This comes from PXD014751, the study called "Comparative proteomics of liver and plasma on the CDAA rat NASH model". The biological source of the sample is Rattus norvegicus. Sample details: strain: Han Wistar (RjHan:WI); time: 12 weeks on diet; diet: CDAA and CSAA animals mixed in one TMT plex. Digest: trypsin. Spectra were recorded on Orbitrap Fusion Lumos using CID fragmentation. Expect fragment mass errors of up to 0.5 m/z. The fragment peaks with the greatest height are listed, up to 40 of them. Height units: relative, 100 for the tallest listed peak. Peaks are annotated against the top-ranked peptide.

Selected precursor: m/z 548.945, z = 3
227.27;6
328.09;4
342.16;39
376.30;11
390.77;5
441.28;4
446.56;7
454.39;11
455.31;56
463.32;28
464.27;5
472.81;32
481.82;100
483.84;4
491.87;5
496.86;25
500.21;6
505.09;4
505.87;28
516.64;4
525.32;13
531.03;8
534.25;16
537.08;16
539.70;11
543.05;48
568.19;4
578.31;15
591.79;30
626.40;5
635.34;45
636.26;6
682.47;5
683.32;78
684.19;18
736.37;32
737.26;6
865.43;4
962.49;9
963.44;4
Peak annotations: 481.82 is y7²⁺, 683.32 is b4, 455.31 is b6²⁺, 543.05 is precursor-H2O³⁺, 635.34 is y4, 342.16 is b4²⁺, 736.37 is y5, 472.81 is y7-H2O²⁺, 591.79 is b9²⁺, 463.32 is y2, 505.87 is b7²⁺, 496.86 is b7-H2O²⁺, 684.19 is b4 M+1, 534.25 is b8²⁺, 578.31 is y3, 525.32 is b8-H2O²⁺, 454.39 is b2, 539.70 is y8²⁺, 376.30 is y1, 962.49 is y7, 636.26 is y4 M+1, 737.26 is y5 M+1, 626.40 is b10-H2O²⁺, 390.77 is b5²⁺, 464.27 is y2 M+1, 963.44 is y7 M+1, 568.19 is b3, 865.43 is y6
Sequence: [+229.1629]-SHNDPETGDSK[+229.1629] [0.99]
Formula: C62[13C]8H111N17[15N]2O26
Calculated monoisotopic mass: 1643.8157 Da
Share of listed intensity explained: 90%
From protein: Lipopolysaccharide-responsive and beige-like anchor protein (Lrba, A0A0G2JYR4)
Protein positions: 1185-1195
Order taken from the database: S1-H2